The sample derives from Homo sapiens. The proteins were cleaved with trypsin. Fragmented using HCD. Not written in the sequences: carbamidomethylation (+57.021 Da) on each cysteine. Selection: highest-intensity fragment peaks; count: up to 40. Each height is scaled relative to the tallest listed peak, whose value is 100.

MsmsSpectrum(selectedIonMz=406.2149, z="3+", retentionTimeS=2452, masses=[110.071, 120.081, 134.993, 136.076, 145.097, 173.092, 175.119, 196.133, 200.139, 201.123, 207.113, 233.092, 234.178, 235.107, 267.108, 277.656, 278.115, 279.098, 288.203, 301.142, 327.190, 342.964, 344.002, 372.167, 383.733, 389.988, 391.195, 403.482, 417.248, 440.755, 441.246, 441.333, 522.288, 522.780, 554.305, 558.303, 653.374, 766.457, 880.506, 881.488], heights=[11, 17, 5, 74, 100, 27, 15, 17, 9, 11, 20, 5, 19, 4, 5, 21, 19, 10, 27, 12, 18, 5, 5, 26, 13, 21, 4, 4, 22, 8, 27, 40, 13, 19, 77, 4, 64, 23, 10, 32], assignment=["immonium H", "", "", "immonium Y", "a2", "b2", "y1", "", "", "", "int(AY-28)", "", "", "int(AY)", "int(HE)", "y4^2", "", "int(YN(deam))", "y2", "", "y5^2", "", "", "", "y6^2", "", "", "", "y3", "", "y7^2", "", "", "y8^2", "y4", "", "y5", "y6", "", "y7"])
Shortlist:
1. TAYN(deam)LVHELR (very strong)
Molecular formula: C54H85N15O17 | Monoisotopic mass: 1215.6248 Da | Mass error: -1.6 ppm | Intensity explained: 71% | Taxon: Homo sapiens | Precursor neutral mass: 1215.623 Da | Stretches of unproven order: T1-A2